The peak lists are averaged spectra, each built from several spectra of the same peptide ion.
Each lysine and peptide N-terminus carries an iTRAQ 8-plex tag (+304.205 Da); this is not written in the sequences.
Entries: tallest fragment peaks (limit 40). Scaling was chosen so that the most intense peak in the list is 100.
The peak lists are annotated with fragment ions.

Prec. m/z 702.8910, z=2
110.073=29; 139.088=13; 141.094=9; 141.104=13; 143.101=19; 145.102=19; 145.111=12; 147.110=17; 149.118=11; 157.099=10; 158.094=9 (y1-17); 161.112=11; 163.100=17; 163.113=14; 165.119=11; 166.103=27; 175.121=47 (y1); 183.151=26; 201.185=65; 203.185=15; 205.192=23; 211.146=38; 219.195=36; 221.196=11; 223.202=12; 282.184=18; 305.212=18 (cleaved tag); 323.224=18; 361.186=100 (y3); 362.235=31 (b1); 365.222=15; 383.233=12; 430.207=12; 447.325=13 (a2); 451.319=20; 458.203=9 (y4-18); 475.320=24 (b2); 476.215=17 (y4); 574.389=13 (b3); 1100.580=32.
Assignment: GLVQINN[Deamidated]GER
Assignment confidence: confident
Modified residues: deamidation on N7; Elemental formula: C52[13C]7H101N18[15N]O20; Intensity explained: 32%; Bond coverage: 6 of 9; Species: Escherichia coli; Stretches of unproven order: Q4-N6, G8-E9

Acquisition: The analysed material came from Escherichia coli. The method of fragmentation was HCD.